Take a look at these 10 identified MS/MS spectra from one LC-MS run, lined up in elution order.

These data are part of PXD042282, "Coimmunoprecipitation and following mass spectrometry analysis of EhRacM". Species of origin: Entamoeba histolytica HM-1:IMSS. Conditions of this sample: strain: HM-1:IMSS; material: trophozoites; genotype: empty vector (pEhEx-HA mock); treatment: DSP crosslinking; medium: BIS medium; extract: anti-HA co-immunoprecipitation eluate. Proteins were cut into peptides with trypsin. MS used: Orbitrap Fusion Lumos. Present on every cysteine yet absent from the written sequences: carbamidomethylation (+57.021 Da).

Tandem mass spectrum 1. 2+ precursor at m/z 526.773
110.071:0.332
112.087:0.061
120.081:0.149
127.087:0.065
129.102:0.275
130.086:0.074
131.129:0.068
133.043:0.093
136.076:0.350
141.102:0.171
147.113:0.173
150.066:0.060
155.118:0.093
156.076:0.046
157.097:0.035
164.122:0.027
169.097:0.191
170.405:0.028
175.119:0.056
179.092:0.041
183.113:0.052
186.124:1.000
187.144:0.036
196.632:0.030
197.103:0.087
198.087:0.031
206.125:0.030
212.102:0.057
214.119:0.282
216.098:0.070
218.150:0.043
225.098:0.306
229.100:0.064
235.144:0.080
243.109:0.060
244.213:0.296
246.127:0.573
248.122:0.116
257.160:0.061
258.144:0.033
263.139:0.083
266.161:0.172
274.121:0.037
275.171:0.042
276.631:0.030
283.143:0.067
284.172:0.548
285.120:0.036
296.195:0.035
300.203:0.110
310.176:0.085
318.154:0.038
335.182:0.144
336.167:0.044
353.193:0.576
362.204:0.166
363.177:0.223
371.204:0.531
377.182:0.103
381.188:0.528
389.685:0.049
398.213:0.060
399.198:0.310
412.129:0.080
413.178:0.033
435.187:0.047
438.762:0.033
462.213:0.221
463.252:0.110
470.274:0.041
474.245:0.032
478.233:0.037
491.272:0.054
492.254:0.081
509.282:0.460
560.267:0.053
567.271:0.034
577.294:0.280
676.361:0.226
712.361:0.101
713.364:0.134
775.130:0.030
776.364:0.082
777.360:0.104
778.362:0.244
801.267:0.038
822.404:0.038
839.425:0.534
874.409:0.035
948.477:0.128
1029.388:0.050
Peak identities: {"129.102": "y1-H2O", "130.086": "y1-NH3", "136.076": "immonium Y", "147.113": "y1", "186.124": "a2", "214.119": "b2", "257.160": "y2-H2O", "258.144": "y2-NH3", "275.171": "y2", "362.204": "y3", "377.182": "b3", "463.252": "y4", "478.233": "internal YVNT", "560.267": "y5-NH3", "577.294": "y5", "676.361": "y6", "822.404": "y7-NH3", "839.425": "y7"}
Possible peptides:
1. NVYVNTSQK - confident

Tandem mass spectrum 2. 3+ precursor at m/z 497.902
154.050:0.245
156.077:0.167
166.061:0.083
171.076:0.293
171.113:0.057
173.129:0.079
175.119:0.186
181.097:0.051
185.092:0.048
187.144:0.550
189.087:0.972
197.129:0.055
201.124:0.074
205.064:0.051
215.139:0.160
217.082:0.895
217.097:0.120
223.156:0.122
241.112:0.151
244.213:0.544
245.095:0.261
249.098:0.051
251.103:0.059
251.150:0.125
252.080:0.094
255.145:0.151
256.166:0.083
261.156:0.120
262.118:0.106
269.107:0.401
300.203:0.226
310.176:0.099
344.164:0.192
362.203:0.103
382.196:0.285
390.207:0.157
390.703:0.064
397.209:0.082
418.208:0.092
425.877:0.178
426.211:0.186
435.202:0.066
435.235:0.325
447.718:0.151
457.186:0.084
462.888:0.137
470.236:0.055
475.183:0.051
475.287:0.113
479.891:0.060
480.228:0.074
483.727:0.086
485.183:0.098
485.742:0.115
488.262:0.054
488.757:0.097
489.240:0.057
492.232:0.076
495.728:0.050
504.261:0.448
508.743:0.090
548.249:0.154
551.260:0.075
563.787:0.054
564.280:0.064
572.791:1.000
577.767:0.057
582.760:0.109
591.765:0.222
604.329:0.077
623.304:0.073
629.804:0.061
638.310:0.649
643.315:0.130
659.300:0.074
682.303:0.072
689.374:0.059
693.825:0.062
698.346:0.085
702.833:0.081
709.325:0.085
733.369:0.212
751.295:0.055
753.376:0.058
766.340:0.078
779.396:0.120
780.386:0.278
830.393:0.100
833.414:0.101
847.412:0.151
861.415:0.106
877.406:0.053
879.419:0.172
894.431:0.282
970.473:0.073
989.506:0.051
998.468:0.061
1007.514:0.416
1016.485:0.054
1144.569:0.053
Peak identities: {"189.087": "a2", "217.082": "b2", "223.156": "internal HL-CO", "241.112": "internal MH-CO", "251.103": "internal SY", "251.150": "internal HL", "269.107": "internal MH", "310.176": "y2", "382.196": "y9 3+", "390.207": "y6 2+", "397.209": "y3", "425.877": "y10 3+", "426.211": "y10 3+ 13C", "435.202": "b7 2+", "447.718": "y7 2+", "457.186": "a4", "470.236": "internal RPES", "483.727": "b8 2+", "485.183": "b4", "504.261": "y8 2+", "548.249": "b9 2+", "563.787": "y9-H2O 2+", "564.280": "y9-NH3 2+", "572.791": "y9 2+", "582.760": "b10-H2O 2+", "591.765": "b10 2+", "623.304": "y5", "629.804": "y10-NH3 2+", "638.310": "y10 2+", "693.825": "y11-H2O 2+", "702.833": "y11 2+", "877.406": "y7-NH3", "894.431": "y7", "989.506": "y8-H2O", "1007.514": "y8", "1144.569": "y9"}
Possible peptides:
1. SEMHLDRPESYK - confident

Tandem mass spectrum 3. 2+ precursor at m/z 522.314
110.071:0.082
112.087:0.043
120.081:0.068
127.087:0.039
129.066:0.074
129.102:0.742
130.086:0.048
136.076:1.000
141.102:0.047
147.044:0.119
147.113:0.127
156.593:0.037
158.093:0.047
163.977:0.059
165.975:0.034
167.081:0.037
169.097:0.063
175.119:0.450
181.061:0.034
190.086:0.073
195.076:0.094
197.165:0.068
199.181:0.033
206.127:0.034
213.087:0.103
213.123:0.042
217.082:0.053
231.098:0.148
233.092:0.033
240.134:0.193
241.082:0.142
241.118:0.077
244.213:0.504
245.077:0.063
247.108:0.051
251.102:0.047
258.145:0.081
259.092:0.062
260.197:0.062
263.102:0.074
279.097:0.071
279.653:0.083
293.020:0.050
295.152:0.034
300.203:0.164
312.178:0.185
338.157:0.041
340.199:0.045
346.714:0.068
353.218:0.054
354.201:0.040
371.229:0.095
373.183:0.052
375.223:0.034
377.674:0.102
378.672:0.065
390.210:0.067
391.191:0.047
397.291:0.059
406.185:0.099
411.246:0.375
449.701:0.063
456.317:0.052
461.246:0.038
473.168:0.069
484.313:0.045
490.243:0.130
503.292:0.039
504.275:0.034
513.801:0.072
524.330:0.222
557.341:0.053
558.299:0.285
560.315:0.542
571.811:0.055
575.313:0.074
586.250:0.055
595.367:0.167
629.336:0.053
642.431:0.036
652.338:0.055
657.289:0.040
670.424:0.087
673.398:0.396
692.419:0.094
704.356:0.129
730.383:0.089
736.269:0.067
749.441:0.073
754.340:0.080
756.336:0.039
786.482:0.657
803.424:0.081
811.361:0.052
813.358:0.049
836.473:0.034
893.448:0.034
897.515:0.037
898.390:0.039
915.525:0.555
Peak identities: {"112.087": "immonium R-NH3", "158.093": "y1-NH3", "175.119": "y1", "240.134": "b2-H2O", "241.118": "b2-NH3", "258.145": "b2", "353.218": "b3-H2O", "354.201": "b3-NH3", "371.229": "b3", "373.183": "y3-NH3", "390.210": "y3", "456.317": "a4", "484.313": "b4", "503.292": "y4", "513.801": "prec-NH3 2+", "560.315": "y5", "673.398": "y6", "786.482": "y7", "897.515": "y8-H2O", "915.525": "y8"}
Possible peptides:
1. KELIGINTR - confident
Probable co-eluting peptide: YDM[Oxidation]PNKVEAITDR (3+), giving b2 279.097, y3 391.191, y4 504.275, y5 575.313, y6 704.356, y7 803.424

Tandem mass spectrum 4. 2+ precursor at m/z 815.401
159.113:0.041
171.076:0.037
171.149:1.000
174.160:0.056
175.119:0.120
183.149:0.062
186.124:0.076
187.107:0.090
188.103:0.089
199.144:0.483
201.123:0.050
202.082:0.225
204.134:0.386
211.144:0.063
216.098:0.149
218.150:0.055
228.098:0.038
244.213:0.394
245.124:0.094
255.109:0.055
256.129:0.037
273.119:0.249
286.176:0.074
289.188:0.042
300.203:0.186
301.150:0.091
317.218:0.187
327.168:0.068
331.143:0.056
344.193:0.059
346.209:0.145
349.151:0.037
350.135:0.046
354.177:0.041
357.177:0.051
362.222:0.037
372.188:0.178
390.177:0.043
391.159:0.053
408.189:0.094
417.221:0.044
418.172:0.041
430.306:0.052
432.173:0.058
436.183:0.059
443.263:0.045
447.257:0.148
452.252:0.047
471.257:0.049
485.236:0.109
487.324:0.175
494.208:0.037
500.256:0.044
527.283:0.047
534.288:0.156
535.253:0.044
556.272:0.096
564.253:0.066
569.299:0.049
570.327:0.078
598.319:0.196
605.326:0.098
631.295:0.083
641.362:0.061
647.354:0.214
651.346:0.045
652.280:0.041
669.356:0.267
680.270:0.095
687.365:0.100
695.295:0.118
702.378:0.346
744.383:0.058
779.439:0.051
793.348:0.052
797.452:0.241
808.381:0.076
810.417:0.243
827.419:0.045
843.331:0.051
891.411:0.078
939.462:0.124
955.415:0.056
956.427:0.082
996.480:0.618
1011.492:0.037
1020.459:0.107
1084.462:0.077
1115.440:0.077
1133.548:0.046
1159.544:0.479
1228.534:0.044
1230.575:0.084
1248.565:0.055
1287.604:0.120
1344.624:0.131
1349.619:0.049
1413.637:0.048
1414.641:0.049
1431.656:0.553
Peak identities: {"171.149": "a2", "186.124": "y2-H2O", "187.107": "y2-NH3", "199.144": "b2", "202.082": "internal SGG", "204.134": "y2", "273.119": "internal SGGA", "286.176": "b3", "301.150": "internal VSGG", "317.218": "y3", "331.143": "internal CGL", "349.151": "internal GGAY", "350.135": "internal YGE", "430.306": "y4", "443.263": "a6", "471.257": "b6", "487.324": "y5", "494.208": "internal YCGL", "647.354": "y6", "810.417": "y7", "939.462": "y8", "996.480": "y9", "1159.544": "y10", "1230.575": "y11", "1287.604": "y12", "1344.624": "y13", "1413.637": "y14-H2O", "1414.641": "y14-NH3", "1431.656": "y14"}
Possible peptides:
1. VVSGGAYGEYCGLIGK - confident
Probable co-eluting peptide: NTTDLEM[Oxidation]IMM[Oxidation]QNR (2+), giving y1 175.119, b2 216.098, y3 417.221, b4 432.173, y4 564.253, y5 695.295, y6 808.381, y7 955.415, y8 1084.462

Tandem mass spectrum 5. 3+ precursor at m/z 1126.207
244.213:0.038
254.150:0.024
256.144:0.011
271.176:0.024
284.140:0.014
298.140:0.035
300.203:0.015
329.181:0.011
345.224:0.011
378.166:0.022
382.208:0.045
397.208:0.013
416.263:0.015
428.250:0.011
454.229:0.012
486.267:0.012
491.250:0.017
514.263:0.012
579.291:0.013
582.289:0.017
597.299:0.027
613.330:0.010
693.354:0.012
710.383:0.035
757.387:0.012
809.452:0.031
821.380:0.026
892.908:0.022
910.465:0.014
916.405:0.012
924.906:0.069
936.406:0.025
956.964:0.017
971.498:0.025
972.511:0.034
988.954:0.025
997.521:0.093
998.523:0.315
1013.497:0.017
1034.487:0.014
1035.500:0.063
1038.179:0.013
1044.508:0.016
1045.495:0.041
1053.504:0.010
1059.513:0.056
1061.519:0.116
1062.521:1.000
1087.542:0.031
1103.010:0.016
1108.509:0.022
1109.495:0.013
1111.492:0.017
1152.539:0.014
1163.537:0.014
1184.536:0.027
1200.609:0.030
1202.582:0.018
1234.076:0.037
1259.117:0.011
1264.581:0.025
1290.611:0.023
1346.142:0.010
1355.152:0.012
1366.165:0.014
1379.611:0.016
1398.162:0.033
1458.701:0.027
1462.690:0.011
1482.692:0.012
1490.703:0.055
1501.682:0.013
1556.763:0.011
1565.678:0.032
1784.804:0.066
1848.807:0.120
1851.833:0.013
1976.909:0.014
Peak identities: {"254.150": "internal PVG", "298.140": "b3", "329.181": "internal SQI", "345.224": "y3", "378.166": "internal VYD", "382.208": "internal PVGQ", "397.208": "b4", "416.263": "y4", "428.250": "internal SQIV", "454.229": "b5", "491.250": "internal IVYD", "582.289": "b6", "597.299": "internal PVGQSQ", "757.387": "y7-CH4SO", "821.380": "y7", "892.908": "y16-CH4SO 2+", "910.465": "b9", "924.906": "y16 2+", "936.406": "y8", "988.954": "y17 2+", "1013.497": "y18-CH4SO 2+", "1045.495": "y18 2+", "1059.513": "y28 3+", "1103.010": "y19 2+", "1152.539": "y20-CH4SO 2+", "1163.537": "y10", "1184.536": "y20 2+", "1234.076": "y21 2+", "1264.581": "y11", "1290.611": "y22 2+", "1346.142": "y23-NH3 2+", "1366.165": "y24-CH4SO 2+", "1379.611": "y12", "1398.162": "y24 2+", "1458.701": "y26-CH4SO 2+", "1490.703": "y26 2+", "1501.682": "y14-CH4SO", "1565.678": "y14", "1784.804": "y16-CH4SO", "1848.807": "y16", "1976.909": "y17"}
Possible peptides:
1. AEPVGQSQIVYDIKPWGEDTNLDEM[Oxidation]EAAVR - confident

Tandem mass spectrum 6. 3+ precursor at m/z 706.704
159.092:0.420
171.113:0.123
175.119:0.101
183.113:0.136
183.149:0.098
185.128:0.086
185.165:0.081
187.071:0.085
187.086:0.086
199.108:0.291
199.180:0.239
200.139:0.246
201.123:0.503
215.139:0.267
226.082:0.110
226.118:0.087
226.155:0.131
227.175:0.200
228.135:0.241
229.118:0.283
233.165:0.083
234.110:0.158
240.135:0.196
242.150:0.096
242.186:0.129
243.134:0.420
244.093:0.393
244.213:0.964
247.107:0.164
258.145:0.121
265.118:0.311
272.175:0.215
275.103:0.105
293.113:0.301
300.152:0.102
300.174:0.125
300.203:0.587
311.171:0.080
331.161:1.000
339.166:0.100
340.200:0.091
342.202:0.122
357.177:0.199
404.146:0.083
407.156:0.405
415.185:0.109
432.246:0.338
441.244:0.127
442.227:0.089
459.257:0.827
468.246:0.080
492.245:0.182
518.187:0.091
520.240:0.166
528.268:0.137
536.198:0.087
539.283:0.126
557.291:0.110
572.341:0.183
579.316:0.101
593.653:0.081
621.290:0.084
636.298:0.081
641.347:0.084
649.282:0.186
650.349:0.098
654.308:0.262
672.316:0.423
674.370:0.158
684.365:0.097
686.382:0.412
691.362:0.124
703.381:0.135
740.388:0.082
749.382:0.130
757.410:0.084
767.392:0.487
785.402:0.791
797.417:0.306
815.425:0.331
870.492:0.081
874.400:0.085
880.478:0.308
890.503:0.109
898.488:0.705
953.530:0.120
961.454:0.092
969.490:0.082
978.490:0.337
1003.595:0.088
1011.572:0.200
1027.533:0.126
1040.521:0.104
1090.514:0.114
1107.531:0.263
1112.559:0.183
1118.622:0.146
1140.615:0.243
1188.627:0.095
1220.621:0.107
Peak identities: {"234.110": "y2", "240.135": "b2-H2O", "258.145": "b2", "331.161": "y3", "339.166": "internal ENI-H2O", "342.202": "internal LDI", "357.177": "internal ENI", "407.156": "internal YEN", "415.185": "internal DALD", "441.244": "y4-H2O", "442.227": "y4-NH3", "459.257": "y4", "520.240": "internal YENI", "536.198": "internal EYEN", "539.283": "b5-H2O", "557.291": "b5", "572.341": "y5", "654.308": "b6-H2O", "672.316": "b6", "686.382": "y6", "757.410": "a7", "767.392": "b7-H2O", "785.402": "b7", "797.417": "y7-H2O", "815.425": "y7", "870.492": "a8", "880.478": "b8-H2O", "898.488": "b8", "961.454": "y8-NH3", "978.490": "y8", "1011.572": "b9", "1090.514": "y9-NH3", "1107.531": "y9", "1140.615": "b10", "1220.621": "y10"}
Possible peptides:
1. EKDALDILLEYENIKPTN - confident

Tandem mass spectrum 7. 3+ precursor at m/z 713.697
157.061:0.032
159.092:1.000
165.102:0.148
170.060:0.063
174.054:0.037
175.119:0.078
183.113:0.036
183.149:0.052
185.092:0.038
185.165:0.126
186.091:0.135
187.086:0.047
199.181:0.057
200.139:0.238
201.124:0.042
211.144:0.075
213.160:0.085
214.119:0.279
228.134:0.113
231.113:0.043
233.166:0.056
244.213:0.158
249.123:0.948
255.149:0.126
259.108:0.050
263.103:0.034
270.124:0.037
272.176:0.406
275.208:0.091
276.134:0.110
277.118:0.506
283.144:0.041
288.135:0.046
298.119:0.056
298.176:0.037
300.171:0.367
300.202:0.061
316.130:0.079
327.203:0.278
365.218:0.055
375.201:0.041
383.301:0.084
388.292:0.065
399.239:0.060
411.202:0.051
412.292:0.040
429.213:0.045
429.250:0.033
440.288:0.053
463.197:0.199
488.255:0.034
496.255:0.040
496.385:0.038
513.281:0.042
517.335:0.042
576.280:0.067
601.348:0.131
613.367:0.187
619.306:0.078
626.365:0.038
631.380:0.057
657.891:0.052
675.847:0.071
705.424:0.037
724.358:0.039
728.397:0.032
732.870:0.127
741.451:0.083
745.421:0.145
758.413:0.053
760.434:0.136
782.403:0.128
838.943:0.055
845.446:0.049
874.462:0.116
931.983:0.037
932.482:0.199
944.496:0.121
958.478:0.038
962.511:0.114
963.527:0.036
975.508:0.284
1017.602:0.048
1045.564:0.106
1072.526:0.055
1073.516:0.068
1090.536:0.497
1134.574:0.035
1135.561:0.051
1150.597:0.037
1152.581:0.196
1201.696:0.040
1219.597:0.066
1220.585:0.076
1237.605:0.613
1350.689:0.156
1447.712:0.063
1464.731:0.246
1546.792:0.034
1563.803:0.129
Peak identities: {"159.092": "immonium W", "185.165": "internal LV-CO", "200.139": "internal NL-CO", "213.160": "internal LV", "214.119": "internal VN", "228.134": "internal NL", "249.123": "a2", "259.108": "b2-H2O", "263.103": "internal FD", "272.176": "internal WL-CO", "275.208": "y2", "277.118": "b2", "288.135": "internal EW-CO", "298.119": "internal EW-H2O", "300.171": "internal WL", "316.130": "internal EW", "327.203": "internal LVN", "375.201": "internal NLF", "388.292": "y3", "399.239": "internal WLV", "411.202": "internal EWL-H2O", "429.213": "internal EWL", "440.288": "internal LVNL", "463.197": "b3", "488.255": "y8 2+", "513.281": "internal WLVN", "517.335": "y4", "576.280": "b4", "613.367": "y5-H2O", "619.306": "y10 2+", "631.380": "y5", "675.847": "y11 2+", "724.358": "y12-NH3 2+", "728.397": "y6-NH3", "732.870": "y12 2+", "745.421": "y6", "782.403": "y13 2+", "838.943": "y14 2+", "874.462": "y7", "931.983": "y15 2+", "958.478": "y8-NH3", "975.508": "y8", "1072.526": "y9-H2O", "1073.516": "y9-NH3", "1090.536": "y9", "1219.597": "y10-H2O", "1220.585": "y10-NH3", "1237.605": "y10", "1350.689": "y11", "1447.712": "y12-NH3", "1464.731": "y12", "1563.803": "y13"}
Possible peptides:
1. FEWLVNLFDTENNELKK - confident

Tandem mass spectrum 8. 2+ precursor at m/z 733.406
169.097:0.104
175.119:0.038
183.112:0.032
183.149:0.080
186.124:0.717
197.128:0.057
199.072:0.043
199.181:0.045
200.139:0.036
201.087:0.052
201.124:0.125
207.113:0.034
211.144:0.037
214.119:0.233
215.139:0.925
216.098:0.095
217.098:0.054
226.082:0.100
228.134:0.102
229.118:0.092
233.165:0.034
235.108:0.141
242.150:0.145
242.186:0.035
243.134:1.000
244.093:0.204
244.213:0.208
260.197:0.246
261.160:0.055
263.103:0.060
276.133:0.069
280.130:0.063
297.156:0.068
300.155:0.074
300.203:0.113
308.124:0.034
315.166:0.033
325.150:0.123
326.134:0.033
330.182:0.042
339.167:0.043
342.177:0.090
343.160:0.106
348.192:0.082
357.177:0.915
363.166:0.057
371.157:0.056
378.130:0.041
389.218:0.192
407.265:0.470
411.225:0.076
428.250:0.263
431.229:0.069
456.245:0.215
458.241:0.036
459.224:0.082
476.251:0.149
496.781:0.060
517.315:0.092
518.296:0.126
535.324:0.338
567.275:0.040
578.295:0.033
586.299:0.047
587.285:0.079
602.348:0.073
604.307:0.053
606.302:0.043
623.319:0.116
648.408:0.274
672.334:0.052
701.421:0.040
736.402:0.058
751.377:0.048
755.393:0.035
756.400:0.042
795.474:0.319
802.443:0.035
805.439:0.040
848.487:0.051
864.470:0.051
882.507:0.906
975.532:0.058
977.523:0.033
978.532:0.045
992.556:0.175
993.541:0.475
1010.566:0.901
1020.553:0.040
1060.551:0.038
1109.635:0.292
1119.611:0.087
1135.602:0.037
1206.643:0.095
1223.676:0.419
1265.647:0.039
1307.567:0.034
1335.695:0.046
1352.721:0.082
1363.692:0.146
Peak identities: {"186.124": "internal NV-CO", "200.139": "internal VQ-CO", "207.113": "internal SF-CO", "214.119": "internal NV", "215.139": "a2", "216.098": "internal QS", "217.098": "internal SF-H2O", "226.082": "internal EN-H2O", "228.134": "internal VQ", "233.165": "internal FL-CO", "235.108": "internal SF", "242.150": "internal LQ", "242.186": "y2-H2O", "243.134": "b2", "244.093": "internal EN", "260.197": "y2", "261.160": "internal FL", "276.133": "internal QF", "297.156": "internal VQS-H2O", "315.166": "internal VQS", "325.150": "internal ENV-H2O", "330.182": "internal SFL-H2O", "339.167": "b3-H2O", "342.177": "internal NVQ", "343.160": "internal ENV", "348.192": "internal SFL", "357.177": "b3", "363.166": "internal QSF", "389.218": "internal FLQ", "407.265": "y3", "428.250": "a4", "456.245": "b4", "476.251": "internal QSFL", "496.781": "y8-H2O 2+", "517.315": "y4-H2O", "518.296": "y4-NH3", "535.324": "y4", "567.275": "b5-NH3", "648.408": "y5", "795.474": "y6", "882.507": "y7", "992.556": "y8-H2O", "993.541": "y8-NH3", "1010.566": "y8", "1109.635": "y9", "1206.643": "y10-NH3", "1223.676": "y10", "1335.695": "y11-NH3", "1352.721": "y11"}
Possible peptides:
1. LENVQSFLQFLK - confident
Probable co-eluting peptide: FDDTNPLKESAEFVDNIIK (3+), giving b2 263.103, b3 378.130, y5 602.348, y6 701.421, y7 848.487, y8 977.523, y10 1135.602

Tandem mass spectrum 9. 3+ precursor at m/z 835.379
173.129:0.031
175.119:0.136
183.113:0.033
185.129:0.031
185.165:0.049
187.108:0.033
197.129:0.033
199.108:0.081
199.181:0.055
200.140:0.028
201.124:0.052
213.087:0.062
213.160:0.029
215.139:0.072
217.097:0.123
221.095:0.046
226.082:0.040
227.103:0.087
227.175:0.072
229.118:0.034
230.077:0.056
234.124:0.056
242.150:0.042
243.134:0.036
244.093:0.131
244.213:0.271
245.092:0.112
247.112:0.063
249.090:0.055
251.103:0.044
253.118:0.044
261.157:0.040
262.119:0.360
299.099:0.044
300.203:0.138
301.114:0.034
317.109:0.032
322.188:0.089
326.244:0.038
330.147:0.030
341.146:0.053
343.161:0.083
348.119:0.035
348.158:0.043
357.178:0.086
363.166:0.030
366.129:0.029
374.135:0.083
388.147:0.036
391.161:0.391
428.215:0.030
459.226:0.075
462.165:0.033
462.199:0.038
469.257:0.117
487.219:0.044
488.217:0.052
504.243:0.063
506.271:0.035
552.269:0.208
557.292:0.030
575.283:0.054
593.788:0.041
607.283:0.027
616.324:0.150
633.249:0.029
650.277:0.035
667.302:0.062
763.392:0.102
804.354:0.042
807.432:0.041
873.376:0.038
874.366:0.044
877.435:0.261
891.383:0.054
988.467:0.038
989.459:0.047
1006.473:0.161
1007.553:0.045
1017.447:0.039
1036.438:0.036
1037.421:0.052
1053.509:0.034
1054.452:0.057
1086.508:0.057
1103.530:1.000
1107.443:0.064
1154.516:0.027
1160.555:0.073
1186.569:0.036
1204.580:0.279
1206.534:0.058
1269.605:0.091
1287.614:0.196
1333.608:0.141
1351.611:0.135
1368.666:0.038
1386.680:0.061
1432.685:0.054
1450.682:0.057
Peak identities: {"175.119": "y1", "185.129": "internal IA", "199.108": "internal TP", "215.139": "internal EI-CO", "221.095": "internal M[Oxidation]T-CO", "226.082": "internal NE-H2O", "227.103": "internal PE", "230.077": "internal ND", "234.124": "a2", "243.134": "internal EI", "244.093": "internal NE", "245.092": "b2-NH3", "247.112": "internal VM[Oxidation]", "249.090": "internal M[Oxidation]T", "251.103": "internal SY", "262.119": "b2", "299.099": "internal NDS-H2O", "301.114": "internal AND", "317.109": "internal NDS", "322.188": "y2", "330.147": "internal VM[Oxidation]T-H2O", "341.146": "internal PEN", "348.119": "internal DSY-H2O", "348.158": "internal VM[Oxidation]T", "357.178": "internal NEI", "363.166": "a3", "366.129": "internal DSY", "374.135": "b3-NH3", "388.147": "internal ANDS", "391.161": "b3", "428.215": "internal NEIA", "469.257": "y3", "487.219": "b4-NH3", "488.217": "internal PENF", "504.243": "b4", "552.269": "y8 2+", "575.283": "b5", "593.788": "y9-H2O 2+", "616.324": "y4", "667.302": "y10-H2O 2+", "763.392": "y5", "804.354": "b7", "873.376": "b8-H2O", "874.366": "b8-NH3", "877.435": "y6", "891.383": "b8", "988.467": "y7-H2O", "989.459": "y7-NH3", "1006.473": "y7", "1036.438": "b9-H2O", "1037.421": "b9-NH3", "1054.452": "b9", "1086.508": "y8-NH3", "1103.530": "y8", "1186.569": "y9-H2O", "1204.580": "y9", "1287.614": "y10-CH4SO", "1333.608": "y10-H2O", "1351.611": "y10", "1386.680": "y11-CH4SO", "1450.682": "y11"}
Possible peptides:
1. FNEIANDSYVM[Oxidation]TPENFFFFR - confident

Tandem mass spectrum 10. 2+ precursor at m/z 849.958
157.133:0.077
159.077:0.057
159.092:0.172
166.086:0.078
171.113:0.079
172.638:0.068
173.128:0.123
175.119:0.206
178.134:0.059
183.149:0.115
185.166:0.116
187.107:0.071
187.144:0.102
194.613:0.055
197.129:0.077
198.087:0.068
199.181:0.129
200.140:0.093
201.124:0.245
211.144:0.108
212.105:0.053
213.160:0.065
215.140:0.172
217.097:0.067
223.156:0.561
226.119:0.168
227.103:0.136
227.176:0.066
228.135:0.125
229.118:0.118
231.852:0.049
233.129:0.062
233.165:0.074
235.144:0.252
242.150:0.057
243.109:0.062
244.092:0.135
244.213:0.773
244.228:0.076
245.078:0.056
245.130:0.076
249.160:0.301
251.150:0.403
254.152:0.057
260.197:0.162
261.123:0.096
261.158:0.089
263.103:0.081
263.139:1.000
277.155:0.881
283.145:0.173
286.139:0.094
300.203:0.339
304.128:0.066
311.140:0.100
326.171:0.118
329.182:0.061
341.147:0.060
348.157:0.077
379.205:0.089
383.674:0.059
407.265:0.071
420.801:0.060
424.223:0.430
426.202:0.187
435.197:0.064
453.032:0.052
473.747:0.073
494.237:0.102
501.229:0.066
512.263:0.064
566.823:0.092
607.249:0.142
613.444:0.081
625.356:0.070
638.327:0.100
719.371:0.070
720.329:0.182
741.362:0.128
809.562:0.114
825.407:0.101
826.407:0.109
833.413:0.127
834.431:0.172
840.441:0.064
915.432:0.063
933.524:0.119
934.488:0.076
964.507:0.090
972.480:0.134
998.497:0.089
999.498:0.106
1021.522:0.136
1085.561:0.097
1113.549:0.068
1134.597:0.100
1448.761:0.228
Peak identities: {"223.156": "a2", "251.150": "b2", "260.197": "y2", "407.265": "y3", "833.413": "b8-NH3", "964.507": "y8", "1021.522": "y9", "1134.597": "y10", "1448.761": "y13"}
Possible peptides:
1. HISLNLGDLVDDFIK - fairly confident